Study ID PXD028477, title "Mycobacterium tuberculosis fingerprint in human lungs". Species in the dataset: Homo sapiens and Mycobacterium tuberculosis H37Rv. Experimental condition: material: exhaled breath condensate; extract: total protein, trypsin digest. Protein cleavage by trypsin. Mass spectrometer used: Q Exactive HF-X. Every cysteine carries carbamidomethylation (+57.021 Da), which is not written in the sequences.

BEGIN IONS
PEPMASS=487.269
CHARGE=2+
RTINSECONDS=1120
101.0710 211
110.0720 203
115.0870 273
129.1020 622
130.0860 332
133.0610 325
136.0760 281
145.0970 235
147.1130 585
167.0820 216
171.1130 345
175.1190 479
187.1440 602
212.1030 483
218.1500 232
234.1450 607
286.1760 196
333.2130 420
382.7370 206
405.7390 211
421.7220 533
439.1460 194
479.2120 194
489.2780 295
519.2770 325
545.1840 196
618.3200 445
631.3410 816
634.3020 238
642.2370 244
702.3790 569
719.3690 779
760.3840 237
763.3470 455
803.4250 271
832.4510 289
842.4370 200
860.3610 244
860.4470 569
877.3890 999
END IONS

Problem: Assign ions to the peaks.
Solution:
y1: 147.11
y2: 218.15
y6: 631.34
y7: 702.38
y8: 803.43
y9: 860.45
b2: 171.11
y1-18: 129.10
y1-17: 130.09
y9-18: 842.44
y9-18^2: 421.72
imm Q: 101.07

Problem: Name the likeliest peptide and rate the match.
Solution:
1) LGTAGDQLAK, confident, 99%

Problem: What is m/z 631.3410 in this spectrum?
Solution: m/z 631.3410 is identified as y6, representing the last 6 residues (GDQLAK), charge 1+.